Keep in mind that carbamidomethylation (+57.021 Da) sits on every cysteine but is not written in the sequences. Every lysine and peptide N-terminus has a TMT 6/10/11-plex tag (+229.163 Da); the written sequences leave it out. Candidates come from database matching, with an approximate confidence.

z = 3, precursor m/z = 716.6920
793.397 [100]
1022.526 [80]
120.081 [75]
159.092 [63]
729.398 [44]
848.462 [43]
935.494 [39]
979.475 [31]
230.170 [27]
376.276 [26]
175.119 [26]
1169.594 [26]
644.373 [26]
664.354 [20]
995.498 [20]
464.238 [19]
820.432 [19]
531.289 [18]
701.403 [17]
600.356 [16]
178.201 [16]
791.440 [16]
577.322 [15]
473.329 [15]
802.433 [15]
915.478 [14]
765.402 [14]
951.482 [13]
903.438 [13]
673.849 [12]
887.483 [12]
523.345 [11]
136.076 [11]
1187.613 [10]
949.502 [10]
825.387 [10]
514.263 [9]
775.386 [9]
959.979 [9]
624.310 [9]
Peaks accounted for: 120.081 -> immonium F, 159.092 -> immonium W, 175.119 -> y_1, 230.170 -> tag ion, 464.238 -> b_2, 514.263 -> y_4-NH3, 531.289 -> y_4, 577.322 -> b_3, 600.356 -> b_4-CH4SO, 644.373 -> y_5, 664.354 -> b_4, 729.398 -> b_5-CH4SO, 765.402 -> a_5, 775.386 -> b_5-H2O, 791.440 -> y_6, 793.397 -> b_5, 848.462 -> y_7, 915.478 -> b_6-CH4SO, 935.494 -> y_8, 951.482 -> a_6, 979.475 -> b_6, 1022.526 -> y_9, 1169.594 -> y_10
Peptide candidates:
- SM[Oxidation]LSEWFSSGFLNLER	firm, 99%
Chemical formula: C94[13C]4H147N22[15N]O29S; Calculated mass: 2147.0560 Da; Bonds covered: 12 of 15; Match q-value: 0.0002; Protein: Malonyl-CoA decarboxylase, mitochondrial (Mlycd, Q99J39); Location: 183-198; Species: Mus musculus; Neutral mass: 2147.054 Da; Residues whose order the peaks leave open: S1-M2, N13-E15

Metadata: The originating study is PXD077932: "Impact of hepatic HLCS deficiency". The sample was sourced from Mus musculus. Experimental condition: run type: fraction series; material: liver; genotype: Hlcs floxed; time: 24 h fasted; tmt mix: eGFP-injected control and iCre-injected Hlcs liver knockout; fraction: 12. Protease used: trypsin. MS/MS on Orbitrap Fusion Lumos, fragmentation by HCD.